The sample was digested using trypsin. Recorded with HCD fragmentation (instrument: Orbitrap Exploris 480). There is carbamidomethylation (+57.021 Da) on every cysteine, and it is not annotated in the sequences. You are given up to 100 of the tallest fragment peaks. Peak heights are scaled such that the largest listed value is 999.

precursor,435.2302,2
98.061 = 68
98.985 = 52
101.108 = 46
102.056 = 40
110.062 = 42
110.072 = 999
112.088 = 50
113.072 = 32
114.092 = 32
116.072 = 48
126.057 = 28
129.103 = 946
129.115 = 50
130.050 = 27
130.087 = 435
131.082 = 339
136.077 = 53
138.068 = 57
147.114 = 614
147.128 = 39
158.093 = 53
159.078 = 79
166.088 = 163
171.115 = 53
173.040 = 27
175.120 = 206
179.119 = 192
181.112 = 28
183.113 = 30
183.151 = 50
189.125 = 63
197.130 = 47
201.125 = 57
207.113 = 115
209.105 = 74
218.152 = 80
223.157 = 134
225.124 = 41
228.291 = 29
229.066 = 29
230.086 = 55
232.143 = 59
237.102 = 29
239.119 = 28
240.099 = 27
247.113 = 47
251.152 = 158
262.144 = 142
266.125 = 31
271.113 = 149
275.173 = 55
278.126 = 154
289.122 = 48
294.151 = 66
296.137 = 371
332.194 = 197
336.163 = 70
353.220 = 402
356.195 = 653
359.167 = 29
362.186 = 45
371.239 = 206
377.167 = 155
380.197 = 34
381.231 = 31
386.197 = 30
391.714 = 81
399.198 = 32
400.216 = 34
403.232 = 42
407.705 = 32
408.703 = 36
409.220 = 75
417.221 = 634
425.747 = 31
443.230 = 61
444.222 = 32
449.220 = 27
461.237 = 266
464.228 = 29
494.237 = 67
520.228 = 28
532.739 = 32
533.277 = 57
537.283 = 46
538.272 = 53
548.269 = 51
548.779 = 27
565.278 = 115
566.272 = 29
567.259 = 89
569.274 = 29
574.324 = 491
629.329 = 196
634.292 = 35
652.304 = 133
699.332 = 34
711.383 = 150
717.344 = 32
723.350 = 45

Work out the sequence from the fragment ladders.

Precursor record: m/z 435.2302 | charge 2+ | neutral mass 868.446 Da.

Start at 19.018 (water plus a proton) and follow the y series from the C-terminus:
y1 147.114: +128.096 = K
y2 218.152: +71.038 = A
y3 275.173: +57.021 = G
y4 332.194: +57.021 = G
y5 461.237: +129.043 = E
y6 574.324: +113.087 = L/I
y7 711.383: +137.059 = H
Taking the last y ion from MH+ leaves 158.07 = maybe A + S, or G + T; order not shown

Reading from the N-terminal end, the b series starts at a proton (1.007):
b2 159.078: +158.071 = maybe A + S, or G + T; order not shown
b3 296.137: +137.059 = H
b4 409.220: +113.083 = L/I
b(n) 652.304: +243.084 = maybe D + Q, or E + N, or G + W; order not shown
b(n) 723.350: +71.046 = A
Gap from the last b ion to MH+ - H2O: 128.09 = K

Together the steps give <gap 158.071>HLEGGAK, with each open stretch written as its mass. L is written for L/I.

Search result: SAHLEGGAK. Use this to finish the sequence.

Gap 158.071 -> SA (158.069)
The whole peptide comes to 868.440 Da, against 868.446 measured.

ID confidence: 99%
Fragment annotation:
- 101.108: K immonium
- 102.056: E immonium
- 110.072: H immonium
- 129.103: y1-H2O+
- 130.087: y1-NH3+
- 131.082: a2+
- 147.114: y1+
- 159.078: b2+
- 201.125: y2-NH3+
- 209.105: internal-AH
- 218.152: y2+
- 223.157: internal-HL-CO
- 251.152: internal-HL
- 275.173: y3+
- 278.126: b3-H2O+
- 296.137: b3+
- 332.194: y4+
- 356.195: y7++
- 362.186: internal-HLE-H2O
- 380.197: internal-HLE
- 391.714: y8++
- 409.220: b4+
- 443.230: y5-H2O+
- 461.237: y5+
- 574.324: y6+
- 634.292: b7-H2O+
- 652.304: b7+
- 711.383: y7+
- 723.350: b8+